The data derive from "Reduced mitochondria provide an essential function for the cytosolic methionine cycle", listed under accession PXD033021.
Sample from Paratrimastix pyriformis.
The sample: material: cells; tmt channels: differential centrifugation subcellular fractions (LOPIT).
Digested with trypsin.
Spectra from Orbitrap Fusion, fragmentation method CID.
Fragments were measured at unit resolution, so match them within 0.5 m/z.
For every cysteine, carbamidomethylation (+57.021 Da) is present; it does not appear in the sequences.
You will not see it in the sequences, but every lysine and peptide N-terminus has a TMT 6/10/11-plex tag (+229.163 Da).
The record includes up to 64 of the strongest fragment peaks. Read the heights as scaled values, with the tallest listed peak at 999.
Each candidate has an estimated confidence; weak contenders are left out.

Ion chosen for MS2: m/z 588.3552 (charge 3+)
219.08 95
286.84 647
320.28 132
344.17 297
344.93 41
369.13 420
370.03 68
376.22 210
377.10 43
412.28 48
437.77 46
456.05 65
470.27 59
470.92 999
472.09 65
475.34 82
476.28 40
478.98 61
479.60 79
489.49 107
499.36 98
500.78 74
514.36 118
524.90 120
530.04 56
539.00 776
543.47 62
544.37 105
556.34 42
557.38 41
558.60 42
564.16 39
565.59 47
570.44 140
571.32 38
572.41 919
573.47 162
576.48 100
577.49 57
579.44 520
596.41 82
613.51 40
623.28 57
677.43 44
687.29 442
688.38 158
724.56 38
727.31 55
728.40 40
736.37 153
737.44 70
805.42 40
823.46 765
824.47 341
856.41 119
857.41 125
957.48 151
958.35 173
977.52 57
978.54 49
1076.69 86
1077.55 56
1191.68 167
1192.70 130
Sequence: FFVLSPGVDPVK, probability 0.99
Mods: only the fixed ones; Calculated monoisotopic mass: 1762.0435 Da; Share of listed intensity explained: 65%; Cleavages seen: 8 of 11; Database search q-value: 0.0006; Source protein: Dynein heavy chain 17 (PAPYR_7802, A0ABQ8UEL3); Residues whose order the peaks leave open: F1-V3, P6-G7
Peak assignments: {"470.92": "y7(2+)", "572.41": "y3", "539.00": "b8(2+)", "823.46": "b5", "286.84": "y3(2+)", "687.29": "y4", "824.47": "b5 M+1", "344.17": "y4(2+)", "376.22": "y1", "1191.68": "b9", "573.47": "y3 M+1", "688.38": "y4 M+1", "736.37": "b4", "1192.70": "b9 M+1", "514.36": "y8(2+)", "489.49": "b7(2+)", "1076.69": "b8", "596.41": "b9(2+)", "475.34": "y2", "737.44": "b4 M+1", "977.52": "b7", "623.28": "b3", "1077.55": "b8 M+1", "805.42": "b5-H2O"}